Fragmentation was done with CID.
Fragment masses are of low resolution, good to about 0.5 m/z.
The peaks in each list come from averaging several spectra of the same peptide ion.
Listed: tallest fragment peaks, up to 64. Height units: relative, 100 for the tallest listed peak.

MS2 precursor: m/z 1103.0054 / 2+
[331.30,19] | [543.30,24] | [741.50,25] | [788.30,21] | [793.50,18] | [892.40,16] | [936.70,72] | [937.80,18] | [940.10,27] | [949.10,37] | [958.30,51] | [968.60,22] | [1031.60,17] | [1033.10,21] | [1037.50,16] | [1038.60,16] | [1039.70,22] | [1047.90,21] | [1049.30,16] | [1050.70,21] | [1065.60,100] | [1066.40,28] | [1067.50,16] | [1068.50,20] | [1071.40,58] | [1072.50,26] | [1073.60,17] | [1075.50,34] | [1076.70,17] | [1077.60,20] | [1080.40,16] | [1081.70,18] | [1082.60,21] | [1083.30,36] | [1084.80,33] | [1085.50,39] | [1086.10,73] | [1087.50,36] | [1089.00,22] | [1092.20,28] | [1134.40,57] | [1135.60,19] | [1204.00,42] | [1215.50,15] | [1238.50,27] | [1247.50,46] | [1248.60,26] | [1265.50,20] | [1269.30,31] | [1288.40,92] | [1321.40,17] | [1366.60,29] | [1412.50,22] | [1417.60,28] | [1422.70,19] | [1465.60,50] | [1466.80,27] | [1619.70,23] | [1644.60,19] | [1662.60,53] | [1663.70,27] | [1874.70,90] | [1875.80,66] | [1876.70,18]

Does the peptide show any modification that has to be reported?
The answer is no.

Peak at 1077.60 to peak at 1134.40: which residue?
The difference is 56.80, which corresponds to glycine (G), residue mass 57.02.

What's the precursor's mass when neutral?
2203.996 Da = 2 × (m/z − 1.00728).

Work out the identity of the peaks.
b(16) = 1874.70, y(17)++ = 936.70, b(16) isotope = 1875.80, b(9) = 1071.40, y(10) = 1134.40, b(14) = 1662.60, b(8) = 958.30, y(11) = 1247.50, y(13) = 1417.60, b(14) isotope = 1663.70, b(9) isotope = 1072.50, y(11) isotope = 1248.60, y(5) = 543.30, y(15) = 1619.70, b(12) = 1412.50, b(6) = 788.30, b(11) = 1265.50, y(9) = 1077.60, y(10) isotope = 1135.60, y(3) = 331.30, b(14)-H2O = 1644.60

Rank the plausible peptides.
{"FWHDSDAVLGHFSYPDPSK": "99%"}